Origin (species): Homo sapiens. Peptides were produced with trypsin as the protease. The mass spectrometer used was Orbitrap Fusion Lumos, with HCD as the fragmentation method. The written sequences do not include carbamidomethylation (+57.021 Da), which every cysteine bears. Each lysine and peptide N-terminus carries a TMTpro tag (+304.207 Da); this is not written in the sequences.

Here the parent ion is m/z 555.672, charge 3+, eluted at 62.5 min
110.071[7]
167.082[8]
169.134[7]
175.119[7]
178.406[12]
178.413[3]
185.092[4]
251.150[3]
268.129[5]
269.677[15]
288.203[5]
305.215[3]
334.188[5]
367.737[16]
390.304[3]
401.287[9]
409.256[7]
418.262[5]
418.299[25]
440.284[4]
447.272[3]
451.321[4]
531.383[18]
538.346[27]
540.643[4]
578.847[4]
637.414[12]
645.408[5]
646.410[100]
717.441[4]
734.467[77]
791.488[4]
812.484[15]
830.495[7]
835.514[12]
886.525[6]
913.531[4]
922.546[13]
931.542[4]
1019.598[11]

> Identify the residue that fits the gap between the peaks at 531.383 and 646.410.
Gap 115.027: aspartate (D), residue mass 115.027.

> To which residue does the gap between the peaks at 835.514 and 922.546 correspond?
gap=87.032; residue=serine (S); residue mass=87.032

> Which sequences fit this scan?
LLDPSTPVHILR (0.99)

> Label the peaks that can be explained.
immonium H at 110.071 | int(PS-H2O) at 167.082 | y_1 at 175.119 | int(PS) at 185.092 | int(HI) at 251.150 | y_4++ at 269.677 | y_2 at 288.203 | intact tag at 305.215 | int(PVH) at 334.188 | y_6++ at 367.737 | a_1 at 390.304 | y_3 at 401.287 | y_7-H2O++ at 409.256 | y_7++ at 418.262 | b_1 at 418.299 | int(PVHI) at 447.272 | b_2 at 531.383 | y_4 at 538.346 | y_5 at 637.414 | b_3 at 646.410 | y_6-NH3 at 717.441 | y_6 at 734.467 | b_5-H2O at 812.484 | b_5 at 830.495 | y_7 at 835.514 | b_6-H2O at 913.531 | y_8 at 922.546 | b_6 at 931.542 | y_9 at 1019.598

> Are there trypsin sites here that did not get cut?
The peptide contains none.

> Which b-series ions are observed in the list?
b1, b2, b3, b5 and b6.

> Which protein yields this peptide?
DDB1- and CUL4-associated factor 16 (DCAF16, Q9NXF7), residues 80 to 91.

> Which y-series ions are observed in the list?
y1, y2, y3, y4, y5, y6, y7, y8 and y9.